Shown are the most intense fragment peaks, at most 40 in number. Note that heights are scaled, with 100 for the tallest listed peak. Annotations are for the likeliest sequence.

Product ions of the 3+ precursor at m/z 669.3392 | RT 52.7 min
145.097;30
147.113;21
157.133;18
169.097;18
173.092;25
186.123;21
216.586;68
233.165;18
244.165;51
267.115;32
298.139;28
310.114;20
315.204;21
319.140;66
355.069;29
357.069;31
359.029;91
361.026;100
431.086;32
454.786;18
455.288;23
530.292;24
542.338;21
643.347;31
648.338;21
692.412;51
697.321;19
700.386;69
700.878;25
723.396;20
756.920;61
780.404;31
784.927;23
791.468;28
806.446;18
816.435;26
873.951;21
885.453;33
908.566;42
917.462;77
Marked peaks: 145.10 a2; 173.09 b2; 692.41 y6; 723.40 y12^2; 791.47 y7; 816.44 y14^2; 873.95 y15^2; 917.46 y16^2
Potential peptides: {"ATSDADLKEHM[Oxidation]VGIIFSR": "90%"}
Order not shown by the fragments: A1-T2, A5-D6, L7-M11, G13-R18

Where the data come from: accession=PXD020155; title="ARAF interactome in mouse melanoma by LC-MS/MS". The sample was obtained from Mus musculus. Experimental condition: strain: NRAS-mutated mouse melanoma cells; material: cultured melanoma cells; medium: HAM F-12 with 10% fetal bovine serum; extract: anti-ARAF immunoprecipitation, on-bead tryptic digest. Proteins were digested with trypsin. Instrument used: Q Exactive HF-X. Fragmentation used: HCD.